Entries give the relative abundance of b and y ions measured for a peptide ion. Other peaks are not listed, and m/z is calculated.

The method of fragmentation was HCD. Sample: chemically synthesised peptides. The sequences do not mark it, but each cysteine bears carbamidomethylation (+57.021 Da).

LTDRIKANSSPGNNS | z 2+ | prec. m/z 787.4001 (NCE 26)
-----
220.0928 | 4 (y2)
486.2671 | 5 (b4)
488.2100 | 100 (y5)
575.2420 | 15 (y6)
592.3251 | 5 (b11(2+))
599.3511 | 7 (b5)
620.8359 | 5 (b12(2+))
622.8207 | 16 (y12(2+))
662.2740 | 5 (y7)
677.8573 | 28 (b13(2+))
680.3342 | 3 (y13(2+))
727.4461 | 20 (b6)
734.8788 | 60 (b14(2+))
776.3170 | 8 (y8)
798.4832 | 11 (b7)
847.3541 | 10 (y9)
912.5261 | 8 (b8)
975.4490 | 6 (y10)
999.5582 | 13 (b9)
1086.5902 | 62 (b10)
1240.6644 | 5 (b12)
1354.7074 | 4 (b13)
-----

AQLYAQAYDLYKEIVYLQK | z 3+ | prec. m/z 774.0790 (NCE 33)
-----
147.1128 | 7 (y1)
200.1030 | 100 (b2)
275.1714 | 13 (y2)
313.1870 | 24 (b3)
388.2554 | 12 (y3)
476.2504 | 3 (b4)
510.8080 | 1 (y8(2+))
547.2875 | 3 (b5)
551.3188 | 17 (y4)
592.3397 | 1 (y9(2+))
648.8817 | 1 (y10(2+))
650.3872 | 7 (y5)
706.3952 | 2 (y11(2+))
763.4713 | 4 (y6)
787.9269 | 4 (y12(2+))
823.4454 | 7 (y13(2+))
887.4747 | 5 (y14(2+))
892.5139 | 6 (y7)
922.9933 | 14 (y15(2+))
1004.5250 | 11 (y16(2+))
1020.6088 | 6 (y8)
1061.0670 | 8 (y17(2+))
1183.6721 | 7 (y9)
1296.7562 | 3 (y10)
1411.7832 | 5 (y11)
1574.8464 | 3 (y12)
1645.8835 | 2 (y13)
-----

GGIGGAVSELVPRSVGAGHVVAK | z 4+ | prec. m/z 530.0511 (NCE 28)
-----
115.0502 | 2 (b2)
147.1128 | 3 (y1)
159.1128 | 2 (y3(2+))
218.1499 | 1 (y2)
228.1343 | 15 (b3)
285.1557 | 20 (b4)
317.2183 | 2 (y3)
369.7165 | 1 (y8(2+))
393.2315 | 2 (y12(3+))
413.2143 | 4 (b6)
426.2543 | 1 (y13(3+))
506.9632 | 2 (y15(3+))
535.9739 | 14 (y16(3+))
540.8173 | 1 (y11(2+))
568.9967 | 13 (y17(3+))
589.3436 | 46 (y12(2+))
592.6757 | 4 (y18(3+))
611.6829 | 5 (y19(3+))
630.6901 | 15 (y20(3+))
638.8779 | 27 (y13(2+))
687.3919 | 2 (y22(3+))
695.4199 | 39 (y14(2+))
738.4257 | 6 (y8)
759.9412 | 27 (y15(2+))
803.4572 | 100 (y16(2+))
841.4414 | 1 (b10)
852.9914 | 12 (y17(2+))
-----

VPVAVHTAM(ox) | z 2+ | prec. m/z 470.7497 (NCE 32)
-----
166.0532 | 100 (y1)
197.1284 | 47 (b2)
237.0903 | 18 (y2)
338.1380 | 7 (y3)
367.2340 | 10 (b4)
421.2155 | 87 (y8(2+))
475.1969 | 33 (y4)
574.2654 | 12 (y5)
645.3025 | 70 (y6)
744.3709 | 51 (y7)
841.4236 | 13 (y8)
-----

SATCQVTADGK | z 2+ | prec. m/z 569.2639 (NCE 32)
-----
147.1128 | 13 (y1)
159.0764 | 64 (b2)
204.1343 | 74 (y2)
260.1241 | 25 (b3)
319.1612 | 33 (y3)
390.1983 | 37 (y4)
420.1548 | 4 (b4)
439.7055 | 44 (y8(2+))
490.2293 | 35 (y9(2+))
491.2460 | 100 (y5)
525.7479 | 2 (y10(2+))
548.2133 | 4 (b5)
590.3144 | 81 (y6)
647.2817 | 5 (b6)
718.3730 | 85 (y7)
878.4036 | 69 (y8)
979.4513 | 57 (y9)
-----

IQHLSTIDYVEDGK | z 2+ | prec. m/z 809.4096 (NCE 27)
-----
147.1128 | 3 (y1)
204.1343 | 12 (y2)
242.1499 | 13 (b2)
319.1612 | 9 (y3)
379.2088 | 36 (b3)
448.2038 | 10 (y4)
492.2929 | 15 (b4)
547.2722 | 8 (y5)
579.3250 | 4 (b5)
688.8383 | 100 (y12(2+))
710.3356 | 10 (y6)
752.8676 | 6 (y13(2+))
825.3625 | 10 (y7)
908.4836 | 6 (b8)
938.4465 | 5 (y8)
1039.4943 | 14 (y9)
1071.5470 | 4 (b9)
1126.5262 | 46 (y10)
1170.6154 | 4 (b10)
1239.6104 | 30 (y11)
1299.6580 | 4 (b11)
1376.6692 | 23 (y12)
1414.6849 | 2 (b12)
-----

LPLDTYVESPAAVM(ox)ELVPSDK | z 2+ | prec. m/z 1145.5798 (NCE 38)
-----
147.1128 | 8 (y1)
211.1441 | 26 (b2)
262.1397 | 19 (y2)
324.2282 | 5 (b3)
349.1718 | 17 (y3)
439.2551 | 15 (b4)
446.2245 | 100 (y4)
540.3028 | 9 (b5)
545.2930 | 13 (y5)
588.3025 | 3 (y11(2+))
703.3661 | 6 (b6)
787.4196 | 4 (y7)
802.4345 | 4 (b7)
931.4771 | 4 (b8)
934.4550 | 2 (y8)
1018.5092 | 4 (b9)
1186.5990 | 3 (b11)
1257.6361 | 4 (b12)
1272.6504 | 2 (y12)
-----